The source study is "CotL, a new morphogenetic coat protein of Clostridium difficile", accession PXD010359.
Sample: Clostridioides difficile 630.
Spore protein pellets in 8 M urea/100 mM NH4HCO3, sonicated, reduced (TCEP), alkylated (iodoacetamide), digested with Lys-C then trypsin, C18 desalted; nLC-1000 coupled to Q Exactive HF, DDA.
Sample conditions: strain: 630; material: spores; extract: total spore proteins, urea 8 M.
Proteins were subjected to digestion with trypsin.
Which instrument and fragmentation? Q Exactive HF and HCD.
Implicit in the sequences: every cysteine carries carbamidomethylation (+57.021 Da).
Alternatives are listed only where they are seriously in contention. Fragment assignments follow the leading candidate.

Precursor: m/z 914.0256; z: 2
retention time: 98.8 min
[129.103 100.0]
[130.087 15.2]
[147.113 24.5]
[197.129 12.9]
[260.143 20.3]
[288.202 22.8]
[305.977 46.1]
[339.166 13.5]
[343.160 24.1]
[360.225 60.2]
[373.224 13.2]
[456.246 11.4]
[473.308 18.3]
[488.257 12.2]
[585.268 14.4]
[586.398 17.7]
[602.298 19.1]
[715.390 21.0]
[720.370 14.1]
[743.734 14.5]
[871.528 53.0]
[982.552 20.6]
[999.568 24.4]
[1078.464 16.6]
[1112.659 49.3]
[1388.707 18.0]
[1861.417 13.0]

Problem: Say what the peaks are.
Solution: 129.103 is y1-H2O, 360.225 is y3, 871.528 is y8, 1112.659 is y10, 147.113 is y1, 343.160 is internal-LND, 715.390 is b6, 982.552 is y9-NH3, 260.143 is b2, 602.298 is b5, 473.308 is y4, 586.398 is y5, 130.087 is y1-NH3, 585.268 is b5-NH3, 373.224 is b3, 456.246 is internal-LNDI

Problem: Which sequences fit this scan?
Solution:
1) MKLNDIIQGLDIINVK [0.99]

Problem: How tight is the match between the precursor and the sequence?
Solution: Using the theoretical m/z of 914.0241, one obtains an error of +1.7 ppm.

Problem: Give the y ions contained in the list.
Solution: y1, y3, y4, y5, y8 and y10.

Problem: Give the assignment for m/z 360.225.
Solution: For m/z 360.225, the assignment is y3: the last 3 residues (NVK), charge 1+.

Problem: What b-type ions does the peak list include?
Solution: b2, b3, b5 and b6.